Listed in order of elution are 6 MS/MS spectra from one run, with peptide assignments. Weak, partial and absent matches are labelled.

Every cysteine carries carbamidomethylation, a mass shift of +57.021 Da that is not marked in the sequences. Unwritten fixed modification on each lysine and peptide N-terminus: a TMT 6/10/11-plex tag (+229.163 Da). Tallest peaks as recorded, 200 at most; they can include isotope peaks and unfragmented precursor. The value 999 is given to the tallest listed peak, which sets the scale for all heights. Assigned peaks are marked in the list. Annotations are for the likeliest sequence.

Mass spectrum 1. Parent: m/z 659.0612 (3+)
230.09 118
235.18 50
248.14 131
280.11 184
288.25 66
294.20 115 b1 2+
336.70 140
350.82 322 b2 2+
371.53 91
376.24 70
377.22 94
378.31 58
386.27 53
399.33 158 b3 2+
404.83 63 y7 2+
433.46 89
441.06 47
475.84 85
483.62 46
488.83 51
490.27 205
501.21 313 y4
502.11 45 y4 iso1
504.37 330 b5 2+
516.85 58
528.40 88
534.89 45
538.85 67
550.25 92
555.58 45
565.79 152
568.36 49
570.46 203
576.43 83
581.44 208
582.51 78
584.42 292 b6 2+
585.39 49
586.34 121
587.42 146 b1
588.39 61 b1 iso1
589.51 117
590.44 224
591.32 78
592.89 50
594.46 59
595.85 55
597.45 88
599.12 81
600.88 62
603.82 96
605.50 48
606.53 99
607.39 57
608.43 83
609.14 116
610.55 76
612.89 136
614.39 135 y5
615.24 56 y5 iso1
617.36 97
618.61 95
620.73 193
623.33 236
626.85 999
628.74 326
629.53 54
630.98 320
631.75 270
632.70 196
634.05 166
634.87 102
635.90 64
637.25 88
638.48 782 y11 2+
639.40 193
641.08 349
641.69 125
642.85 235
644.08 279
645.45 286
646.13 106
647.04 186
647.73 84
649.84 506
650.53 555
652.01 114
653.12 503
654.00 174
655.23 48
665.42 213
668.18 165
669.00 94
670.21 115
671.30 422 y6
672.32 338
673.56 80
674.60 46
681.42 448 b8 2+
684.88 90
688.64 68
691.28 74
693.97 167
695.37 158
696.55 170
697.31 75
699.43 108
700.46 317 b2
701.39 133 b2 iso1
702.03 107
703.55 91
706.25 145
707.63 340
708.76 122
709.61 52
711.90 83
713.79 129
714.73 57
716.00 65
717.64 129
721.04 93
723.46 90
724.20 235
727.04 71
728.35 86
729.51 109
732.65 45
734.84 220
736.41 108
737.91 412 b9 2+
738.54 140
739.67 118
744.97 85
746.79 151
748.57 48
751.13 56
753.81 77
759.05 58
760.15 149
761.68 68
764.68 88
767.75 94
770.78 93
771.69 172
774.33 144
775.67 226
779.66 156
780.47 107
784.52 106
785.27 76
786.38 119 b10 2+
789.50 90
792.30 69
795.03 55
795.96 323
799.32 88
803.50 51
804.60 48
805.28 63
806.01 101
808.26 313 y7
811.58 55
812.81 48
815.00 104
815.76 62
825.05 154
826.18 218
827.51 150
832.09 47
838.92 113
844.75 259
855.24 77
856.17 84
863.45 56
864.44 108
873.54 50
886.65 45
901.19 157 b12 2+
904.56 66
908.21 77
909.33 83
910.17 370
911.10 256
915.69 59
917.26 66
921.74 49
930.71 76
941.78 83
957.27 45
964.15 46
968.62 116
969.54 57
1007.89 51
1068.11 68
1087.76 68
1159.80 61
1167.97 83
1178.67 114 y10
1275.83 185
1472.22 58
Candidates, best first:
#1 KLPPLCHGLPTQR	almost certain, 99%

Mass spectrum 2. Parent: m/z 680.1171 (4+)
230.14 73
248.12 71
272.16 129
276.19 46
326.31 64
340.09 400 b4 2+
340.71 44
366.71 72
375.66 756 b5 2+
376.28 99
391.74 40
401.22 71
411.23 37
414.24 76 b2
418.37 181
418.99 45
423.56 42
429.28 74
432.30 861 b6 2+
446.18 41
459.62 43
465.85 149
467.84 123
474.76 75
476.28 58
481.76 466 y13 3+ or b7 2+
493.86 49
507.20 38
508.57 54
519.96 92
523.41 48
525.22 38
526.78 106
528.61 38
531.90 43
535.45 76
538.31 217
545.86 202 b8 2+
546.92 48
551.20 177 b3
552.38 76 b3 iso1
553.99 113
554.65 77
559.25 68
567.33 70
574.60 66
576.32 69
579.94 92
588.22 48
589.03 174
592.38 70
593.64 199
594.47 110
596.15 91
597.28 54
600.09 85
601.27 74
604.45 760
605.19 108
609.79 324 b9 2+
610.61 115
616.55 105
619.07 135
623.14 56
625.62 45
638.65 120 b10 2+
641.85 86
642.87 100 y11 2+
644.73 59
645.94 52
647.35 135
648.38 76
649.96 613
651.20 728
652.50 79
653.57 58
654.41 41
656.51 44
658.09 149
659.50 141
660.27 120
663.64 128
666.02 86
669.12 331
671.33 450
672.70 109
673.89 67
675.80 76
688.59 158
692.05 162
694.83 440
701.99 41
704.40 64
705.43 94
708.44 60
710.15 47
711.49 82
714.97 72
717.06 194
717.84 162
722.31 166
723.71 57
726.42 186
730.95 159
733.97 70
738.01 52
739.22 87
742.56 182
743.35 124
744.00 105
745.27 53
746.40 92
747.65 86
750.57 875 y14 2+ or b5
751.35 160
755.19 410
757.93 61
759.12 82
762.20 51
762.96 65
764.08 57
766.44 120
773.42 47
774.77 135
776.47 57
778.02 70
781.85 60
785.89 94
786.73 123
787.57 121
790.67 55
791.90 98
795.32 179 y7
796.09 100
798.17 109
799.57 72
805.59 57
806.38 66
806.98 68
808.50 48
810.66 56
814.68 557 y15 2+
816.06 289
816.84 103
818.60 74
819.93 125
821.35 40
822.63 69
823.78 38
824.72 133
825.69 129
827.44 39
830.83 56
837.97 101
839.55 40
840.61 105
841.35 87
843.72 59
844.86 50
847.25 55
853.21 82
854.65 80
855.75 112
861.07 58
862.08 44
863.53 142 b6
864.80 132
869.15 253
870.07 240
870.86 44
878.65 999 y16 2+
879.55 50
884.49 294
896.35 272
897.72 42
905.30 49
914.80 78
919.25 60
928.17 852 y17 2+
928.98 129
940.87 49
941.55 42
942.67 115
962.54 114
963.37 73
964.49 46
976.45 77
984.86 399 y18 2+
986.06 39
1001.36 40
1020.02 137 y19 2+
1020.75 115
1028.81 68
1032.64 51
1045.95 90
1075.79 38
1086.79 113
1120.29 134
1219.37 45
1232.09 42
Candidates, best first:
#1 AIHQALVQQGSAFADRPAFASFR	almost certain, 99%

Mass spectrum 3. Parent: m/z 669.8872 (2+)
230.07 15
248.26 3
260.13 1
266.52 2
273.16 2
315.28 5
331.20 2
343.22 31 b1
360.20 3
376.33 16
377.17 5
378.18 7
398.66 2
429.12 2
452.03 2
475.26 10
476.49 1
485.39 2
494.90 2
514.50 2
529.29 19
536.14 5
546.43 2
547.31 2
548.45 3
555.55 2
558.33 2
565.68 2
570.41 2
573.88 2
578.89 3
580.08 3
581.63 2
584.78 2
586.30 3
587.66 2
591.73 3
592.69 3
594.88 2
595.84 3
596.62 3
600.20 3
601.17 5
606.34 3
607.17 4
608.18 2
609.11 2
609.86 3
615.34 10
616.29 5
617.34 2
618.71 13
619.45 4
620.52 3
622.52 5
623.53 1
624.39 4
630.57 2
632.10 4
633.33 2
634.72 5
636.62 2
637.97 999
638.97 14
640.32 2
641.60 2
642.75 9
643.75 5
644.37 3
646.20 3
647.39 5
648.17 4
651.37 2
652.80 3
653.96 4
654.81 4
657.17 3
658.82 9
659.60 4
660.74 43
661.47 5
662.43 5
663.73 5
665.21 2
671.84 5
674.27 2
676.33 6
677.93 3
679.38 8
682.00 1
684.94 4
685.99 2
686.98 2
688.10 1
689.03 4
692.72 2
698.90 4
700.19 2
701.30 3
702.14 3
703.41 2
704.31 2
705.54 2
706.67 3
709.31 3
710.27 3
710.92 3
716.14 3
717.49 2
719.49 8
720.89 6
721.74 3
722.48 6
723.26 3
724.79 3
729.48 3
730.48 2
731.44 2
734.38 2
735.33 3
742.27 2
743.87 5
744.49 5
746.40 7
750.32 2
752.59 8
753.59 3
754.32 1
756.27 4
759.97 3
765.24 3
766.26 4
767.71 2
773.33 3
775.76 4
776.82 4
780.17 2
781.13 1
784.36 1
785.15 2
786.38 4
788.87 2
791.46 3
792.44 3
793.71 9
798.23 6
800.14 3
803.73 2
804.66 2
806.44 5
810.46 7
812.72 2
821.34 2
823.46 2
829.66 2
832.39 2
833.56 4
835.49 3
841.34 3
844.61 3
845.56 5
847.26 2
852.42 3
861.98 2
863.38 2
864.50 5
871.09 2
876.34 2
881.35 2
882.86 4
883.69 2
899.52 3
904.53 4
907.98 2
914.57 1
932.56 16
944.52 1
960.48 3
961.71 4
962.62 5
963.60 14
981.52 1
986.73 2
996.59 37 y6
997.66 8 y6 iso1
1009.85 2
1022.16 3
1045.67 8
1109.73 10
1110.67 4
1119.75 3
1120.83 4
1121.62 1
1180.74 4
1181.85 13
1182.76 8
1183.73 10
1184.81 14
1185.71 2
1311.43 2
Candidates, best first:
#1 IWMGM[Oxidation]VK	more likely than not, 80%
#2 IWM[Oxidation]GMVK	less likely, 5%

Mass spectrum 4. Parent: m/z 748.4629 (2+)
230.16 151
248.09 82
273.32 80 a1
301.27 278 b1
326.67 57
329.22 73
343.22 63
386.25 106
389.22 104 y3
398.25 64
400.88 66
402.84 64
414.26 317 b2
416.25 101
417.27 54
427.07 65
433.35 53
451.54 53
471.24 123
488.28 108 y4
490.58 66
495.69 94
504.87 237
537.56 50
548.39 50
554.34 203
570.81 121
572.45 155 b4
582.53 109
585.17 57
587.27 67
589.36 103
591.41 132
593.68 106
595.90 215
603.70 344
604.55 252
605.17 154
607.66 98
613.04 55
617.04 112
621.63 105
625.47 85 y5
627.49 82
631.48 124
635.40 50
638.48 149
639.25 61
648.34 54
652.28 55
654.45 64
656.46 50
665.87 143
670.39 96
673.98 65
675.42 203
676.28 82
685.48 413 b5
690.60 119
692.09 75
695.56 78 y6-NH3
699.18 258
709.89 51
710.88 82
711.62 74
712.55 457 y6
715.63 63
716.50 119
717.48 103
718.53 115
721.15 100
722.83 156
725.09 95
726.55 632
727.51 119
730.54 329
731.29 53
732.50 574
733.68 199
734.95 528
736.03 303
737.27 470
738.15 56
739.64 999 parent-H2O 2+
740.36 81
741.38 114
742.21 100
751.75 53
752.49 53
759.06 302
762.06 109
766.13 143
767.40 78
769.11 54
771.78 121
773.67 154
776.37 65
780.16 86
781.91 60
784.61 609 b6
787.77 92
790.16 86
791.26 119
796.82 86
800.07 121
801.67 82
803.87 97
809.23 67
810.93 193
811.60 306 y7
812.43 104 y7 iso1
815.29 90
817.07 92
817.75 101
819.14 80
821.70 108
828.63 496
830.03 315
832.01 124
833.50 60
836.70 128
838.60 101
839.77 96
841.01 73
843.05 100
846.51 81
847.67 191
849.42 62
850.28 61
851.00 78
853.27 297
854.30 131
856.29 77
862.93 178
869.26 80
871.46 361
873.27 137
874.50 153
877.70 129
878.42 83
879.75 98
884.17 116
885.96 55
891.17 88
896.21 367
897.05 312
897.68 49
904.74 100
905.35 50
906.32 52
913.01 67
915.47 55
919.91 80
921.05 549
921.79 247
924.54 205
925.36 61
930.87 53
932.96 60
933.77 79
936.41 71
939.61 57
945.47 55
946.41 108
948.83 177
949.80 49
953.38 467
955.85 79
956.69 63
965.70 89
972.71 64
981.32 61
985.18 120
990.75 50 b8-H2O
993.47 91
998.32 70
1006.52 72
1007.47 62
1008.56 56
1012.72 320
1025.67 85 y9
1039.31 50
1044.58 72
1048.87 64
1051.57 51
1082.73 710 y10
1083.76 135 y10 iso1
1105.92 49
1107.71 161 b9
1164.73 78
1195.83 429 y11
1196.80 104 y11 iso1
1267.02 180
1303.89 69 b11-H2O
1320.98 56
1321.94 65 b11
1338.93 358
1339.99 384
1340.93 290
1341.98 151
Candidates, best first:
#1 ALGTLVSHVTLR	almost certain, 99%

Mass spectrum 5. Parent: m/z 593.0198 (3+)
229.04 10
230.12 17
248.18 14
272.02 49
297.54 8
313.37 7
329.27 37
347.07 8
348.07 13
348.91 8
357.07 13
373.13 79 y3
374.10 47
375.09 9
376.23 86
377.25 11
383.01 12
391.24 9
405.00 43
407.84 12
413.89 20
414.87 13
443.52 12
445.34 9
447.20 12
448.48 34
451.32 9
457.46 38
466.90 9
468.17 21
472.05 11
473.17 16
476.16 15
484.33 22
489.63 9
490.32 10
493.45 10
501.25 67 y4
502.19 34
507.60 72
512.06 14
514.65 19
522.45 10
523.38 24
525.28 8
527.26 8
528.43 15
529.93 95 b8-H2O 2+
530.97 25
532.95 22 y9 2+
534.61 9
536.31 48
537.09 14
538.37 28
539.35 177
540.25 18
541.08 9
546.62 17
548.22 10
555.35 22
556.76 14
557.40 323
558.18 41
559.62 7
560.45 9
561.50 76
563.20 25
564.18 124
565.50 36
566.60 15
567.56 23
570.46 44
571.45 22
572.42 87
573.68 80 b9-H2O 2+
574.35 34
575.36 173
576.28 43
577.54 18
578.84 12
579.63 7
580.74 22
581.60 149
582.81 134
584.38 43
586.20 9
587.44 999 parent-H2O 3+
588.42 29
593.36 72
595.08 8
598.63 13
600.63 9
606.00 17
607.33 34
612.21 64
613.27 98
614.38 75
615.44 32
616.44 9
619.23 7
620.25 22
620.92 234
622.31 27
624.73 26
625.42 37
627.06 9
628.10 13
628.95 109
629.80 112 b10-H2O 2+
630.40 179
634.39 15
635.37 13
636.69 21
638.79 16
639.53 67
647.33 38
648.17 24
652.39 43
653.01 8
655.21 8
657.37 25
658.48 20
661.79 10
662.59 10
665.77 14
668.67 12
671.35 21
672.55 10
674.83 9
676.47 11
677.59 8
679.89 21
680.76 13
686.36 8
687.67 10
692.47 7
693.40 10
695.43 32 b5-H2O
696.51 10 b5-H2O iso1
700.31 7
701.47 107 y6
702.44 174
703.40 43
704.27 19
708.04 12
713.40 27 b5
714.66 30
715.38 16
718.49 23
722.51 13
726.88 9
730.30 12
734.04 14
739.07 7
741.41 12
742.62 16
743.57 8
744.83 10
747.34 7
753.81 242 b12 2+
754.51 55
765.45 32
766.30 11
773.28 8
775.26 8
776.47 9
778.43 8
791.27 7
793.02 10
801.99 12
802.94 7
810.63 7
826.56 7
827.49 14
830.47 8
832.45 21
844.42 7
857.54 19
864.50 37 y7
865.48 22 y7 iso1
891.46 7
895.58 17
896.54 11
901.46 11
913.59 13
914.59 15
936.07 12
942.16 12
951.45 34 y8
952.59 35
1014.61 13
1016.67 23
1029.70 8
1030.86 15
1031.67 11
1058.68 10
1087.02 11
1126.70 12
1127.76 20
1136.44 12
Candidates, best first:
#1 AIVVTLSYSLQTPR	almost certain, 99%

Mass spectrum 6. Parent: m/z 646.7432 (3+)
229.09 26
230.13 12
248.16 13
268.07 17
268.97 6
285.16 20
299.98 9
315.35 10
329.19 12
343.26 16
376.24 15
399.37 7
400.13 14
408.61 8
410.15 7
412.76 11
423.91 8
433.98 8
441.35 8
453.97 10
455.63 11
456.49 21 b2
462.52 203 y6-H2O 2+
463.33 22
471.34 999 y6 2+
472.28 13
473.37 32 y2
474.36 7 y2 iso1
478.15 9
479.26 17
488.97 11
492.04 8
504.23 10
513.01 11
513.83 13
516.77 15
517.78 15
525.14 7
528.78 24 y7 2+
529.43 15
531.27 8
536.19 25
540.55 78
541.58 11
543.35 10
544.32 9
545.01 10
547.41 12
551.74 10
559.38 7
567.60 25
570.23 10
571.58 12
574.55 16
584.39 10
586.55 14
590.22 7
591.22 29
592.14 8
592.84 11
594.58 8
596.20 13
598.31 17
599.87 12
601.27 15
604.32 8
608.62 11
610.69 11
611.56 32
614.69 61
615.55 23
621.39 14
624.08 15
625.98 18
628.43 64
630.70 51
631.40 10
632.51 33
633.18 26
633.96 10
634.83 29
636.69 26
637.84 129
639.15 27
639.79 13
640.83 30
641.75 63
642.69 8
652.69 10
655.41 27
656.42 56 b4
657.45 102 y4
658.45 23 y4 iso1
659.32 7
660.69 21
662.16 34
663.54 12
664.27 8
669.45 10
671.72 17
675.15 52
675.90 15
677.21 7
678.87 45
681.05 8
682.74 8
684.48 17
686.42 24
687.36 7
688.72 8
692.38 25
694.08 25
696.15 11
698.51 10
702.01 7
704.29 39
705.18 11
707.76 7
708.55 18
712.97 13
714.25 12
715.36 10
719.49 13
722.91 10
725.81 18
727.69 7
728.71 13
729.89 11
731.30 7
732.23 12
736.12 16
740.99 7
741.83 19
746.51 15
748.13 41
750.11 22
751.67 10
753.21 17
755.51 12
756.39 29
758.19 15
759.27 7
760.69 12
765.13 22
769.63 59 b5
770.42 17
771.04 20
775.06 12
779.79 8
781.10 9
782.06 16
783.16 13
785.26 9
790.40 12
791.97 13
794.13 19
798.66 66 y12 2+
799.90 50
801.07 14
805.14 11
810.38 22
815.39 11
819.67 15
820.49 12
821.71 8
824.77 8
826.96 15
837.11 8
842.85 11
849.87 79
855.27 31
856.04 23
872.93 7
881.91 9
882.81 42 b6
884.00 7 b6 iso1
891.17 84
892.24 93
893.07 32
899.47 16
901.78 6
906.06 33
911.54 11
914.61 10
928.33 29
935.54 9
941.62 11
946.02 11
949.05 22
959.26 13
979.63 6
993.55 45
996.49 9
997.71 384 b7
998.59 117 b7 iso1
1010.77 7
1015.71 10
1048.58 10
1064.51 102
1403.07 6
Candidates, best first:
#1 LLSLLLDQRPSPK	almost certain, 99%

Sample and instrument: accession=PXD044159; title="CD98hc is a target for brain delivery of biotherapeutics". Taxonomy: Homo sapiens. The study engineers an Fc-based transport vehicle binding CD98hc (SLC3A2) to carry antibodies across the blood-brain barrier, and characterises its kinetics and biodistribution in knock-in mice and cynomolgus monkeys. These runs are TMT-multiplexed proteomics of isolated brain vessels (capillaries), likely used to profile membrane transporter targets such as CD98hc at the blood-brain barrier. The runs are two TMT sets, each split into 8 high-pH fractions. Proteolysis was carried out with trypsin. Fragmentation by CID; spectra measured on Orbitrap Fusion. Low-resolution MS/MS; allow 0.5 m/z on fragment masses.